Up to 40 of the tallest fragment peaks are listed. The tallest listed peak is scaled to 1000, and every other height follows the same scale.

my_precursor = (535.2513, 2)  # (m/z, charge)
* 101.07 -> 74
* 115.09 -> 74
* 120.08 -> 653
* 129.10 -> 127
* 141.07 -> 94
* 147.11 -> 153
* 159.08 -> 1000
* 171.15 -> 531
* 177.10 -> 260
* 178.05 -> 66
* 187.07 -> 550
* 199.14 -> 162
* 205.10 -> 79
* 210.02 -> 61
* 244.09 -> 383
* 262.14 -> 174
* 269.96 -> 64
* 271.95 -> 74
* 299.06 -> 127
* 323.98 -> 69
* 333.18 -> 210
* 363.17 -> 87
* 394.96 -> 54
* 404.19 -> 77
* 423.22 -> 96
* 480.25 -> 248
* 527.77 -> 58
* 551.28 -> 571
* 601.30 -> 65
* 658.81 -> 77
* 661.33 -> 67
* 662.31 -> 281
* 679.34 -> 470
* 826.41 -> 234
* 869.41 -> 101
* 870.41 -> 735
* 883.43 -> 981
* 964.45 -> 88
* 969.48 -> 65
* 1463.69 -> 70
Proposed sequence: DAGFQAFADK
Match confidence: 0.99
PTMs: none; Chemical formula: C48H68N12O16; Theoretical neutral mass: 1068.4876 Da; Bond coverage: 8 of 9; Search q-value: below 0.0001; Protein: Elongation factor Ts (tsf, P0A6P3); Location: 86-95; Organism: Escherichia coli; Observed mass: 1068.488 Da
Peak assignments: a(2) = 159.08; y(8) = 883.43; imm. F = 120.08; y(5) = 551.28; b(2) = 187.07; y(6) = 679.34; b(3) = 244.09; y(6)-NH3 = 662.31; internal GF-CO = 177.10; y(4) = 480.25; y(7) = 826.41; y(3) = 333.18; y(2) = 262.14; y(1) = 147.11; y(1)-H2O = 129.10; internal GF = 205.10; internal AGFQ = 404.19; imm. Q = 101.07; y(6)-H2O = 661.33

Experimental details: Sample organism: Escherichia coli. Sample details: strain: chi1488 (minicell-producing); material: minicells (cell poles); extract: anti-GFP pull-down of MS2-GFP-bound RNA, on-bead tryptic digest. The digest was prepared with trypsin. Instrument of acquisition: Q Exactive Plus. Where isotope peaks gave a fragment's charge, it was converted to its singly charged m/z.